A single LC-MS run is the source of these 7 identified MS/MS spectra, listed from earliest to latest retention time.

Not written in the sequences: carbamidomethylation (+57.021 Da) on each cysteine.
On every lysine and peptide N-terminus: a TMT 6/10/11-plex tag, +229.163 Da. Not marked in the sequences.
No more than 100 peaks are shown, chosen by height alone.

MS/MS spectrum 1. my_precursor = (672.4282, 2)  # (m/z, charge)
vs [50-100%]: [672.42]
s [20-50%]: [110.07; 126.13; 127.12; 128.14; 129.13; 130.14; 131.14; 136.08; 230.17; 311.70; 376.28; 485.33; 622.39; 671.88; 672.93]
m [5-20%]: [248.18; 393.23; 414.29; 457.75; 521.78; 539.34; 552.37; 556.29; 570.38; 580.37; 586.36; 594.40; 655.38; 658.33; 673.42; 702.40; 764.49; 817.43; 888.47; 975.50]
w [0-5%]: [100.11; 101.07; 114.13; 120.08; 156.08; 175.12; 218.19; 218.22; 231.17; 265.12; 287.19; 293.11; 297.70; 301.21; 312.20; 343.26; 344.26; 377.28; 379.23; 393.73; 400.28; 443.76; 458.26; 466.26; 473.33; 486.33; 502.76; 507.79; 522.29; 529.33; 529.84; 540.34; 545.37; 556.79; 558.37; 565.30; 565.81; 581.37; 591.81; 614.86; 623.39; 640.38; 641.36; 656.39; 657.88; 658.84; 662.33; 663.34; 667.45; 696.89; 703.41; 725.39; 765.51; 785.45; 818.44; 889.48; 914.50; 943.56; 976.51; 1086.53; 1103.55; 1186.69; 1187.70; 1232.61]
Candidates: {"GPPVPPPPK": 0.90}
Formula: C59[13C]8H108N12[15N]2O14 | Calculated mass: 1342.8379 Da | Precursor mass error: +3.0 ppm | Residues the ladder does not order: P2-V4
Peak labels: 126.13 is reporter ion; 127.12 is reporter ion; 128.14 is reporter ion; 129.13 is reporter ion; 130.14 is reporter ion; 131.14 is reporter ion; 230.17 is intact tag; 231.17 is intact tag isotope; 287.19 is b1; 376.28 is y1; 377.28 is y1 isotope; 473.33 is y2; 529.33 is y8++; 552.37 is y3-H2O; 570.38 is y3; 580.37 is b4; 581.37 is b4 isotope; 667.45 is y4; 764.49 is y5

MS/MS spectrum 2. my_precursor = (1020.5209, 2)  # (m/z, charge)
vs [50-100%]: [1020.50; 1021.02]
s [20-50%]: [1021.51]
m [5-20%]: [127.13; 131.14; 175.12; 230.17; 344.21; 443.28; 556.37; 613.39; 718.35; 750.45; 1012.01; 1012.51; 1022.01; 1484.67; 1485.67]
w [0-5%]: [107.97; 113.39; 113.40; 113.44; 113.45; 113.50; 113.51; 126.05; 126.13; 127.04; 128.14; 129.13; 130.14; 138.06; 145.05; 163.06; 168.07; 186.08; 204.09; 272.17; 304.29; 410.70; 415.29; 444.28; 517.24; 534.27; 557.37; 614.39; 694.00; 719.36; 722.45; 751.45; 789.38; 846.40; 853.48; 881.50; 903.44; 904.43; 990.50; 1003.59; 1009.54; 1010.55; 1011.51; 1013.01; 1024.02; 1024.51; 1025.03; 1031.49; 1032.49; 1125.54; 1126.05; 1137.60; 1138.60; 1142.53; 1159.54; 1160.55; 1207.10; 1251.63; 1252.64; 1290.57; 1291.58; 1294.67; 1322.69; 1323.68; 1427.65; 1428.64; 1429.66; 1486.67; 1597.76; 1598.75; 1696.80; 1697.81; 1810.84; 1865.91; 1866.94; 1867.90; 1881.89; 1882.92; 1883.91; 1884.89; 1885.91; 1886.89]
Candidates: {"NVLGHMQQGGAPSPFDR": 0.99}
Formula: C85[13C]4H139N26[15N]O26S | Calculated mass: 2039.0210 Da | Precursor mass error: +3.1 ppm | Residues the ladder does not order: P12-S13, P14-D16
Peak labels: 126.13 is reporter ion; 127.13 is reporter ion; 128.14 is reporter ion; 129.13 is reporter ion; 130.14 is reporter ion; 131.14 is reporter ion; 175.12 is y1; 230.17 is intact tag; 344.21 is b1; 415.29 is a2; 443.28 is b2; 444.28 is b2 isotope; 517.24 is y4-NH3; 534.27 is y4; 556.37 is b3; 557.37 is b3 isotope; 613.39 is b4; 614.39 is b4 isotope; 718.35 is y6; 719.36 is y6 isotope; 722.45 is a5; 750.45 is b5; 751.45 is b5 isotope; 789.38 is y7; 846.40 is y8; 881.50 is b6; 903.44 is y9; 904.43 is y9 isotope; 1009.54 is b7; 1010.55 is b7 isotope; 1011.51 is precursor-H2O++; 1012.01 is precursor-NH3++; 1012.51 is precursor-NH3++ isotope; 1013.01 is precursor-NH3++ 2nd isotope; 1031.49 is y10; 1032.49 is y10 isotope; 1137.60 is b8; 1138.60 is b8 isotope; 1142.53 is y11-NH3; 1159.54 is y11; 1160.55 is y11 isotope; 1251.63 is b10; 1252.64 is b10 isotope; 1290.57 is y12; 1291.58 is y12 isotope; 1322.69 is b11; 1427.65 is y13; 1484.67 is y14; 1485.67 is y14 isotope; 1486.67 is y14 2nd isotope; 1597.76 is y15; 1696.80 is y16; 1697.81 is y16 isotope; 1865.91 is b16

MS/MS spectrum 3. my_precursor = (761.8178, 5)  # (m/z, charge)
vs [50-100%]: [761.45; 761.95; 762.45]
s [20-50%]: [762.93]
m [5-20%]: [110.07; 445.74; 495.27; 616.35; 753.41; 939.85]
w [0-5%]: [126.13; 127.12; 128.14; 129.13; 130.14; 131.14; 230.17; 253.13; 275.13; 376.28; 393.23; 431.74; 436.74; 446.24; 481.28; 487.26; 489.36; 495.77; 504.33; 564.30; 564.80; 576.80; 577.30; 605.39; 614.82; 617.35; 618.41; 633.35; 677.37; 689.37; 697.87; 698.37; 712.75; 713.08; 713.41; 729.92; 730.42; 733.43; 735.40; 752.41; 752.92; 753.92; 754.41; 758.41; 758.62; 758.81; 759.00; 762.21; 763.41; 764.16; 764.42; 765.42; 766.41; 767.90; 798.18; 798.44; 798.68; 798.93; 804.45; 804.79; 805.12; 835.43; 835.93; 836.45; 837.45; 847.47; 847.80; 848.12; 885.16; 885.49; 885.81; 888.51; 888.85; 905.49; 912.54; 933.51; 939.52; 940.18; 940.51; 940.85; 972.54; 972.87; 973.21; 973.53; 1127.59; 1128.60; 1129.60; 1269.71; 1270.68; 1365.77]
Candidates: {"ALSDHHVYLEGTLLKPNMVTPGHACTQK": 0.99}
Formula: C160[13C]12H277N42[15N]3O47S2 | Calculated mass: 3804.0424 Da | Precursor mass error: +2.7 ppm | Residues the ladder does not order: A1-D4, G11-K15, P16-V19, P21-G22
Peak labels: 110.07 is immonium H; 126.13 is reporter ion; 127.12 is reporter ion; 128.14 is reporter ion; 129.13 is reporter ion; 130.14 is reporter ion; 131.14 is reporter ion; 230.17 is intact tag; 275.13 is internal HH; 376.28 is y1; 436.74 is b6-H2O++; 445.74 is b6++; 446.24 is b6++ isotope; 487.26 is y6++; 495.27 is b7++; 495.77 is b7++ isotope; 504.33 is y2; 564.30 is y8++; 564.80 is y8++ isotope; 576.80 is b8++; 577.30 is b8++ isotope; 605.39 is y3; 614.82 is y9++; 616.35 is b4; 633.35 is b9++; 697.87 is b10++; 698.37 is b10++ isotope; 712.75 is b15+++; 735.40 is b5-H2O; 753.41 is b5; 754.41 is b5 isotope; 758.41 is precursor-NH3^5; 765.42 is y4; 767.90 is b12-H2O++; 804.45 is y18+++; 835.43 is y13++; 835.93 is y13++ isotope; 836.45 is y5; 837.45 is y5 isotope; 847.47 is y19+++; 847.80 is y19+++ isotope; 885.16 is y20+++; 885.49 is y20+++ isotope; 939.52 is y21+++; 939.85 is y21+++ isotope; 940.18 is y21+++ 2nd isotope; 940.51 is y21+++ 3rd isotope; 972.54 is y22+++; 972.87 is y22+++ isotope; 973.21 is y22+++ 2nd isotope; 1127.59 is y8; 1128.60 is y8 isotope; 1129.60 is y8 2nd isotope; 1270.68 is y19++

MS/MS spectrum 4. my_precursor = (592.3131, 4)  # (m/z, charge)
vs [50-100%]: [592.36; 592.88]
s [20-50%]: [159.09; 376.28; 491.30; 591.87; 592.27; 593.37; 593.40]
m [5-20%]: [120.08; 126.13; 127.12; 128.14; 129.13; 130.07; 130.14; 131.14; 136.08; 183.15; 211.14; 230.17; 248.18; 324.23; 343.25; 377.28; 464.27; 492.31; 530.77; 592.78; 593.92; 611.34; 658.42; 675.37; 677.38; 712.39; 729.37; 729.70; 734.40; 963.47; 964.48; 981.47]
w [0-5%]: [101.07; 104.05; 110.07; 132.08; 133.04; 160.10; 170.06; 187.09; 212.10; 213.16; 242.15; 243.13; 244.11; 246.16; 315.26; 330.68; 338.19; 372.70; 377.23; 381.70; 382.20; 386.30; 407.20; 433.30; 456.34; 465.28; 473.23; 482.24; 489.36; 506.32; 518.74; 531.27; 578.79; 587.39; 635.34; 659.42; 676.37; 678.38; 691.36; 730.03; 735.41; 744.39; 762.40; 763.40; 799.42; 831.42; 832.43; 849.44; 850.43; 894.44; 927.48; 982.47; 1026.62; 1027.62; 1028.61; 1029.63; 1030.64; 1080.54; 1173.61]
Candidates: {"FSPNSSNPIIVSCGWDK": 0.99}
Formula: C100[13C]8H166N24[15N]2O31S | Calculated mass: 2365.2142 Da | Precursor mass error: +3.8 ppm | Residues the ladder does not order: F1-S2, P3-N4, P8-I9
Peak labels: 120.08 is immonium F; 126.13 is reporter ion; 127.12 is reporter ion; 128.14 is reporter ion; 129.13 is reporter ion; 130.14 is reporter ion; 131.14 is reporter ion; 133.04 is immonium C(cam); 159.09 is immonium W; 160.10 is immonium W isotope; 183.15 is internal PI-CO; 211.14 is internal PI; 212.10 is internal PN; 213.16 is internal IV; 230.17 is intact tag; 244.11 is internal GW; 246.16 is y2++; 324.23 is internal PII; 330.68 is y3-NH3++; 376.28 is y1; 464.27 is b2; 465.28 is b2 isotope; 491.30 is y2; 492.31 is y2 isotope; 675.37 is b4; 676.37 is b4 isotope; 677.38 is y3; 678.38 is y3 isotope; 734.40 is y4; 735.41 is y4 isotope; 744.39 is b5-H2O; 762.40 is b5; 763.40 is b5 isotope; 831.42 is b6-H2O; 832.43 is b6-H2O isotope; 849.44 is b6; 894.44 is y5; 963.47 is b7; 964.48 is b7 isotope; 981.47 is y6; 982.47 is y6 isotope; 1080.54 is y7; 1173.61 is b9

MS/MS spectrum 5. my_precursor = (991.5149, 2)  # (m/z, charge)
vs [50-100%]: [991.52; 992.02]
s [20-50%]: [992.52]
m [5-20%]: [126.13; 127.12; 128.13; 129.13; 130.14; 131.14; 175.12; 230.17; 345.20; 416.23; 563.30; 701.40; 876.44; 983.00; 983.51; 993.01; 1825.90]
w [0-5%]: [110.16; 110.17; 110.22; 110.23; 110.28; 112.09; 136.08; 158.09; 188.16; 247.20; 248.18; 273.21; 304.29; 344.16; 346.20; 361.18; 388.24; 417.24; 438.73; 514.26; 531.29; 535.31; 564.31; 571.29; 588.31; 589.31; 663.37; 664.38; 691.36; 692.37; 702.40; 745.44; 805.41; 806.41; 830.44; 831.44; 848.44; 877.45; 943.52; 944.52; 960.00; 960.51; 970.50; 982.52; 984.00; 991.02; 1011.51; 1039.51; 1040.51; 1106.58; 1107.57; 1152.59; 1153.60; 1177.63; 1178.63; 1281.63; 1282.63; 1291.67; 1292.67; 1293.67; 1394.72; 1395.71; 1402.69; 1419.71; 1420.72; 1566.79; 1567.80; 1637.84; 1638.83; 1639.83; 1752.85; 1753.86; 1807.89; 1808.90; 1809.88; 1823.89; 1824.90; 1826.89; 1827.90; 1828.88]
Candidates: {"DAFQNAYLELGGLGER": 0.99}
Formula: C85[13C]4H137N22[15N]O28 | Calculated mass: 1981.0108 Da | Precursor mass error: +2.2 ppm | Residues the ladder does not order: G12-L13, G14-E15
Peak labels: 112.09 is immonium R-NH3; 126.13 is reporter ion; 127.12 is reporter ion; 128.13 is reporter ion; 129.13 is reporter ion; 130.14 is reporter ion; 131.14 is reporter ion; 136.08 is immonium Y; 158.09 is y1-NH3; 175.12 is y1; 230.17 is intact tag; 344.16 is y3-NH3; 345.20 is b1; 346.20 is b1 isotope; 361.18 is y3; 388.24 is a2; 416.23 is b2; 417.24 is b2 isotope; 514.26 is y5-NH3; 531.29 is y5; 535.31 is a3; 563.30 is b3; 564.31 is b3 isotope; 571.29 is y6-NH3; 588.31 is y6; 589.31 is y6 isotope; 663.37 is a4; 691.36 is b4; 692.37 is b4 isotope; 701.40 is y7; 702.40 is y7 isotope; 805.41 is b5; 806.41 is b5 isotope; 830.44 is y8; 831.44 is y8 isotope; 848.44 is a6; 876.44 is b6; 877.45 is b6 isotope; 943.52 is y9; 944.52 is y9 isotope; 982.52 is precursor-H2O++; 983.00 is precursor-NH3++; 983.51 is precursor-NH3++ isotope; 984.00 is precursor-NH3++ 2nd isotope; 991.52 is precursor++; 992.02 is precursor++ isotope; 992.52 is precursor++ 2nd isotope; 993.01 is precursor++ 3rd isotope; 1011.51 is a7; 1039.51 is b7; 1040.51 is b7 isotope; 1106.58 is y10; 1152.59 is b8; 1153.60 is b8 isotope; 1177.63 is y11; 1178.63 is y11 isotope; 1281.63 is b9; 1282.63 is b9 isotope; 1291.67 is y12; 1292.67 is y12 isotope; 1293.67 is y12 2nd isotope; 1394.72 is b10; 1402.69 is y13-NH3; 1419.71 is y13; 1420.72 is y13 isotope; 1566.79 is y14; 1567.80 is y14 isotope; 1637.84 is y15; 1638.83 is y15 isotope; 1639.83 is y15 2nd isotope; 1807.89 is b15; 1808.90 is b15 isotope

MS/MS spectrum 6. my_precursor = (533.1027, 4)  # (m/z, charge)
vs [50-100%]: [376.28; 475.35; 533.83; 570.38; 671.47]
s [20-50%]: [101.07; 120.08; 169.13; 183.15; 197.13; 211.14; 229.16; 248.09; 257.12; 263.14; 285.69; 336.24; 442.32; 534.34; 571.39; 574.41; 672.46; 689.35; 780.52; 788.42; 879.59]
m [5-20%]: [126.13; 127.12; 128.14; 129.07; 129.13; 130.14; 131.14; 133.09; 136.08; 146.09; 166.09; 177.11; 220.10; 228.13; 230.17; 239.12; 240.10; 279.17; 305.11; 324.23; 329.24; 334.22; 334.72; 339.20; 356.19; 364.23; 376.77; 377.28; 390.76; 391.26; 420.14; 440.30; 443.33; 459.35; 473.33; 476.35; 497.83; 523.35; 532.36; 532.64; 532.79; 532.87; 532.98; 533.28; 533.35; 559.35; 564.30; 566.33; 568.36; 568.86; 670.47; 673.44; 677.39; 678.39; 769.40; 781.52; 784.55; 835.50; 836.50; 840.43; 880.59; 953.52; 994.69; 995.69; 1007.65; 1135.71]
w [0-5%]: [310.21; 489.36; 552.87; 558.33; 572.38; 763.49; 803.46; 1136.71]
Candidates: {"VIQPLVQQPILPVVK": 0.99}
Formula: C96[13C]8H179N21[15N]2O23 | Calculated mass: 2128.3753 Da | Precursor mass error: +3.0 ppm | Residues the ladder does not order: P4-L5, P9-I10
Peak labels: 101.07 is immonium Q; 126.13 is reporter ion; 127.12 is reporter ion; 128.14 is reporter ion; 129.13 is reporter ion; 130.14 is reporter ion; 131.14 is reporter ion; 169.13 is internal PV-CO; 183.15 is internal PL-CO; 197.13 is internal PV; 211.14 is internal PL; 228.13 is internal VQ; 230.17 is intact tag; 257.12 is internal QQ; 310.21 is internal PLV; 324.23 is internal PIL; 329.24 is b1; 336.24 is y4++; 339.20 is internal IQP; 356.19 is internal VQQ; 376.28 is y1; 377.28 is y1 isotope; 390.76 is y12++++; 442.32 is b2; 443.33 is b2 isotope; 475.35 is y2; 476.35 is y2 isotope; 566.33 is internal PLVQQ; 570.38 is b3; 571.39 is b3 isotope; 574.41 is y3; 671.47 is y4; 763.49 is b5-NH3; 780.52 is b5; 781.52 is b5 isotope; 784.55 is y5; 879.59 is b6; 880.59 is b6 isotope; 994.69 is y7; 995.69 is y7 isotope; 1007.65 is b7; 1135.71 is b8; 1136.71 is b8 isotope

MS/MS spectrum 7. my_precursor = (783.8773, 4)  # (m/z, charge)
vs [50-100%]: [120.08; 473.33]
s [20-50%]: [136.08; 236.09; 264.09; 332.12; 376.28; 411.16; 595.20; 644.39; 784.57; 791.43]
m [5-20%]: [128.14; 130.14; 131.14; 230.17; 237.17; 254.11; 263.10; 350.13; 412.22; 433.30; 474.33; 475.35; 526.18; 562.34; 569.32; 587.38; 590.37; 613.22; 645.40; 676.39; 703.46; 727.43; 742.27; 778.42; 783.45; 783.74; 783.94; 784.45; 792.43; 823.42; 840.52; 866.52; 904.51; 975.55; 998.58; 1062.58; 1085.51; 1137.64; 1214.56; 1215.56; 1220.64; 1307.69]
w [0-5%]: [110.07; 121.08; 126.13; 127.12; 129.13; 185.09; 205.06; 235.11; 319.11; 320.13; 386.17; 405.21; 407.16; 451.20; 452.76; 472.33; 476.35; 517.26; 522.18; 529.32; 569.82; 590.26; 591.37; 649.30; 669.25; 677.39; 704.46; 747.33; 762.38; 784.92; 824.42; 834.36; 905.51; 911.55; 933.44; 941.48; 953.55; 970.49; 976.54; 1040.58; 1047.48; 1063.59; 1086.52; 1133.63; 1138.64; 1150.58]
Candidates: {"NENCSVNYTTDFIYQLYSEEGK": 0.90}
Formula: C132[13C]8H208N30[15N]2O47S | Calculated mass: 3131.4799 Da | Precursor mass error: +0.0 ppm | Residues the ladder does not order: N1-C4, Y8-L16, S18-E19
Peak labels: 120.08 is immonium F; 121.08 is immonium F isotope; 126.13 is reporter ion; 127.12 is reporter ion; 128.14 is reporter ion; 129.13 is reporter ion; 130.14 is reporter ion; 131.14 is reporter ion; 136.08 is immonium Y; 230.17 is intact tag; 376.28 is y1; 433.30 is y2; 562.34 is y3; 747.33 is b4; 778.42 is y5; 834.36 is b5; 933.44 is b6; 941.48 is y6; 1047.48 is b7
Likely also present: ADIFM(+15.99)FDEPSSYLDVK, 3+, precursor 784.40. Ions: 475.35 is y2; 529.32 is b3; 590.37 is y3; 676.39 is b4; 703.46 is y4; 823.42 is b5; 866.52 is y5; 953.55 is y6; 970.49 is b6; 1085.51 is b7; 1137.64 is y8; 1214.56 is b8

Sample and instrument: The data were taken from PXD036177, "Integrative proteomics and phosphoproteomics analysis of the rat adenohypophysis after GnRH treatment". Sample: Rattus norvegicus. Recorded for this sample: material: adenohypophysis; multiplexed conditions: negative control and GnRH (gonadorelin) treated. The protease used was trypsin. MS2 spectra: HCD, acquired on Q Exactive HF.